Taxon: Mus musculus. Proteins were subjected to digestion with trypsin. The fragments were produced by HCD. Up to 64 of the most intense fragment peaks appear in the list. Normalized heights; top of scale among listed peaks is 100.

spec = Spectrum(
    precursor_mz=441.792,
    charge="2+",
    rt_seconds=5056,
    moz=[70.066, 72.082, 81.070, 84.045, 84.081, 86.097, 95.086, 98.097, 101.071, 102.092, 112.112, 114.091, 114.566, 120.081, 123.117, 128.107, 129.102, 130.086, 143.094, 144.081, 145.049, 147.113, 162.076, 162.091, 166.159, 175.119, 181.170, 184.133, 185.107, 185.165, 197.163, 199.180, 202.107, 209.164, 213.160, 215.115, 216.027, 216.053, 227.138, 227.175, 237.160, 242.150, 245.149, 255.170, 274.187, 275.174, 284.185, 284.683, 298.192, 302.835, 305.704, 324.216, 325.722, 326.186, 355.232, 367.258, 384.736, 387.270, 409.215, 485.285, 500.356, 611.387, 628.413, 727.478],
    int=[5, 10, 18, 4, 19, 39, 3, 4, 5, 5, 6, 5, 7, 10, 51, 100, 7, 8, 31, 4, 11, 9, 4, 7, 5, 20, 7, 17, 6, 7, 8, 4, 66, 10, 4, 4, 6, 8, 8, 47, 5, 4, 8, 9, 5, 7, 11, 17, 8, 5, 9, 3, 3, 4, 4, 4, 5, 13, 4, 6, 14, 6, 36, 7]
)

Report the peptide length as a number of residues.
The peptide has 7 residues.

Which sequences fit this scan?
[+42.0106]-LVQLLVR [0.85]

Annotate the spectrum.
175.119 -> y1 +R, 274.187 -> y2 +V, 387.270 -> y3 +L, 500.356 -> y4 +L, 628.413 -> y5 +Q, 727.478 -> y6 +V, 255.170 -> b2 +[+42.0106]-LV, 611.387 -> y5-NH3, 237.160 -> b2-H2O, 128.107 -> a1, 227.175 -> a2, 355.232 -> a3, 72.082 -> Imm-V, 84.045 -> Imm-Q-NH3, 86.097 -> Imm-L/I, 101.071 -> Imm-Q

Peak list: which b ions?
b2.

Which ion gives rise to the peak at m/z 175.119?
The annotation at m/z 175.119 is y1, which stands for the last residue (R), charge 1+.

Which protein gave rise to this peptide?
Catenin beta-1 (Ctnnb1, Q02248), residues 536 to 542.

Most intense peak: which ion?
m/z 128.107 = a1; the first residue (L), charge 1+, minus CO.